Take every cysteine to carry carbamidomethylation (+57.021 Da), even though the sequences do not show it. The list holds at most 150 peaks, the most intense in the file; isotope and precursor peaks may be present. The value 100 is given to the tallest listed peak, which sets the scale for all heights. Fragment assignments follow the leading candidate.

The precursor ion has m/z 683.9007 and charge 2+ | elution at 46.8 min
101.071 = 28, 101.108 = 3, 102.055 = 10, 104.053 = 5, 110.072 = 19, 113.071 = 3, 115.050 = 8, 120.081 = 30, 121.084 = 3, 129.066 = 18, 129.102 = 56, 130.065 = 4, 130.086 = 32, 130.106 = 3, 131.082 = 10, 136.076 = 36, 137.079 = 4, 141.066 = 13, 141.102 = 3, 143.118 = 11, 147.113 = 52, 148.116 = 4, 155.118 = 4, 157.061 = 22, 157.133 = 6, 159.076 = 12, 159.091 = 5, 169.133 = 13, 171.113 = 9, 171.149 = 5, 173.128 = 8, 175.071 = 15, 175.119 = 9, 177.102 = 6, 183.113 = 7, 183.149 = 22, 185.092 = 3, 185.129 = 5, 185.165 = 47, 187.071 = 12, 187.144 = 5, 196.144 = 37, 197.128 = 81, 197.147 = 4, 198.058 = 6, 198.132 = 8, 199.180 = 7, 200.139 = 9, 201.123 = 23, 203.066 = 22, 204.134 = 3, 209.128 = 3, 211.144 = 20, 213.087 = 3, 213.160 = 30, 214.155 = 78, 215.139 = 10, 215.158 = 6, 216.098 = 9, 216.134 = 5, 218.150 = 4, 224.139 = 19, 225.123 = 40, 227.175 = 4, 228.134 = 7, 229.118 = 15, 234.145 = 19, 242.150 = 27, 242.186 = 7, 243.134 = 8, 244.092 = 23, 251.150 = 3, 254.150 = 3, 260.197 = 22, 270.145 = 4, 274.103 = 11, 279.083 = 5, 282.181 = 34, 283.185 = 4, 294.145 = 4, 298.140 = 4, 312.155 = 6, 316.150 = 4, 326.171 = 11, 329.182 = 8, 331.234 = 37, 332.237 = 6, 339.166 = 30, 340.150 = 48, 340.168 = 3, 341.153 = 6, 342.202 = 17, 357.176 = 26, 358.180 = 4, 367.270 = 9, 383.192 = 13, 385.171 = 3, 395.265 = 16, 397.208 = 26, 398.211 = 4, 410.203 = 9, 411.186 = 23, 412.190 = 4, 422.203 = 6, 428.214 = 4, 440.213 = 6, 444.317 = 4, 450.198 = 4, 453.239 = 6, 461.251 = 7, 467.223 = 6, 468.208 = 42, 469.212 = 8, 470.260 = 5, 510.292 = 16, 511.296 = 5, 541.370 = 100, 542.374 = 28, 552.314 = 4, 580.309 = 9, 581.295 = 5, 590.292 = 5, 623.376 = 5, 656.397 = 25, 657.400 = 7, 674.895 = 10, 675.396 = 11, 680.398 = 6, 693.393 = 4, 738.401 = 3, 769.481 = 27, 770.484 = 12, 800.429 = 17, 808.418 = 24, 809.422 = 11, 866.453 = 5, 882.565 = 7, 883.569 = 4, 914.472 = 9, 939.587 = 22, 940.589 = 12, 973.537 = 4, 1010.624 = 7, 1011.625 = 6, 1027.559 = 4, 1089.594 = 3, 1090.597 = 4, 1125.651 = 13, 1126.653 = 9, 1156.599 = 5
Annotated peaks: y1 (147.113), y2 (260.197), y3 (331.234), y4 (444.317), y5 (541.370), y6 (656.397), y7 (769.481), y8 (882.565), y9 (939.587), y10 (1010.624), y11 (1125.651), b2 (242.150), b3 (357.176), b4 (428.214), y1-H2O (129.102), y1-NH3 (130.086), y2-H2O (242.186), b2-H2O (224.139), b2-NH3 (225.123), b3-H2O (339.166), b3-NH3 (340.150), b4-H2O (410.203), b4-NH3 (411.186), b5-H2O (467.223), b5-NH3 (468.208), b6-H2O (580.309), b6-NH3 (581.295), b7-H2O (693.393), b8-H2O (808.418), b11-H2O (1089.594), a1 (101.071), a2 (214.155), a3 (329.182), prec-H2O²⁺ (674.895), internal AG (129.066), internal GL-CO (143.118), internal IA-CO (157.133), internal DA-CO (159.076), internal GL (171.113), internal PI-CO (183.149), internal DP-CO (185.092), internal IA (185.129), internal DA (187.071), internal LI-CO (199.180), internal LD-CO (201.123), internal PI (211.144), internal DP (213.087), internal LI (227.175), internal LD (229.118), internal DAG (244.092), internal PIA (282.181), internal IDP (326.171), internal PIAL (395.265), internal DPIA (397.208), imm K (101.108), y1-H2O+i (130.106), y1+i (148.116), a2+i (215.158), internal PIA+i (283.185), y3+i (332.237), b3-H2O+i (340.168), b3-NH3+i (341.153), b3+i (358.180), internal DPIA+i (398.211), b4-NH3+i (412.190), b5-NH3+i (469.212), y5+i (542.374), y6+i (657.400), prec-H2O²⁺+i (675.396), y7+i (770.484), b8-H2O+i (809.422), y8+i (883.569), y9+i (940.589), y10+i (1011.625), b11-H2O+i (1090.597), y11+i (1126.653)
Call: QLDAGLIDPIALK
ID confidence: 99%
Matched intensity: 63%
Bond coverage: 11 of 12
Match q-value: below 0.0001
Protein match: O-antigen ligase WaaL (waaL, B6EPB7)
Residues: 295-307
Observed mass: 1365.787 Da
Likely also present: VIEINPLEGWAK [z=2] - b2 (213.160), y2 (218.150), b3 (342.202), y4 (461.251), y5 (590.292), y7 (800.429), y8 (914.472), y9 (1027.559), y10 (1156.599)

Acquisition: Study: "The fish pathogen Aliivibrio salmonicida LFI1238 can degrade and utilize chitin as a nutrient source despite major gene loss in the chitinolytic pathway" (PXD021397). In terms of species, the sample is from Aliivibrio salmonicida LFI1238. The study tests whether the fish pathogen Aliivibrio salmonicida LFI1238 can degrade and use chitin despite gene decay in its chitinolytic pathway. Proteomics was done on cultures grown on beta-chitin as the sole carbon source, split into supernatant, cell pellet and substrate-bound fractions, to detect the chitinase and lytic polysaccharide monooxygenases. Proteins were digested with trypsin. For these measurements the instrument was Q Exactive and fragmentation was done by HCD.